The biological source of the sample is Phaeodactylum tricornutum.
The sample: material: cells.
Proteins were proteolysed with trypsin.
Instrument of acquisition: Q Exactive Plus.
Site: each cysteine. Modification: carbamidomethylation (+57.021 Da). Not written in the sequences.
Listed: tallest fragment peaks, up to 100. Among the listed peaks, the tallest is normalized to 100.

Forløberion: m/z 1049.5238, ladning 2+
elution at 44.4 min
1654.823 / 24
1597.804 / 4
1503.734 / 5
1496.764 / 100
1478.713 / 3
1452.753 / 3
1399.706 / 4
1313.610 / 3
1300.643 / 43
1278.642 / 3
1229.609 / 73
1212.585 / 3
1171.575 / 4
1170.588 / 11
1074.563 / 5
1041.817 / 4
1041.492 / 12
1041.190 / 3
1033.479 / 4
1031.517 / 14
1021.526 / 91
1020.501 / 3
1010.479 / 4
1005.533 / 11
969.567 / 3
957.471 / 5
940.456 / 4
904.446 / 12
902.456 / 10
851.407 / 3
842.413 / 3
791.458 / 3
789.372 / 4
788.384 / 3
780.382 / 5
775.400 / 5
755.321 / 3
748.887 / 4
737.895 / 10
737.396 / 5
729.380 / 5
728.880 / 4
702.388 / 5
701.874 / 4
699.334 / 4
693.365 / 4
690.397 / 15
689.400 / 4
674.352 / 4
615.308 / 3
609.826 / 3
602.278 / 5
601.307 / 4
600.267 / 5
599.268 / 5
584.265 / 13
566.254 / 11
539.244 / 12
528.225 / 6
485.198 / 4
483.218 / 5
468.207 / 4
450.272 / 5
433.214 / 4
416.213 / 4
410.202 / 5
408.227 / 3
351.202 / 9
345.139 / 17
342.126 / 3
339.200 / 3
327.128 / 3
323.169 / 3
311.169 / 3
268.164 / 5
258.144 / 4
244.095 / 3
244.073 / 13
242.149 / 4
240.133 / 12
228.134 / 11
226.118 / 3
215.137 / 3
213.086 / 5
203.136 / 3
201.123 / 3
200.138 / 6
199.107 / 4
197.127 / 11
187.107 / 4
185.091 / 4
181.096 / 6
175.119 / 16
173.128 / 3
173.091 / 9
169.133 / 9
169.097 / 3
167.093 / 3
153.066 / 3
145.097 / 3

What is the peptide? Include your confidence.
TAGDVGTPVAPVEETGLAGSGGR
How sure: high

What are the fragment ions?
m/z 145.10: a2
m/z 169.10: internal AP
m/z 169.13: internal PV-CO
m/z 173.09: b2
m/z 175.12: y1
m/z 181.10: internal TP-H2O
m/z 197.13: internal PV
m/z 199.11: internal TP
m/z 240.13: internal VGT-H2O
m/z 242.15: internal GLA
m/z 258.14: internal VGT
m/z 268.16: internal PVA
m/z 327.13: b4-H2O
m/z 345.14: b4
m/z 433.21: y5
m/z 483.22: b6-H2O
m/z 584.27: b7-H2O
m/z 602.28: b7
m/z 615.31: y13 2+
m/z 674.35: y8
m/z 699.33: b8
m/z 748.89: y16 2+
m/z 775.40: y9
m/z 780.38: b9-H2O
m/z 904.45: y10
m/z 1033.48: y11
m/z 1212.59: y13-NH3
m/z 1229.61: y13
m/z 1300.64: y14
m/z 1399.71: y15
m/z 1496.76: y16
m/z 1597.80: y17
m/z 1654.82: y18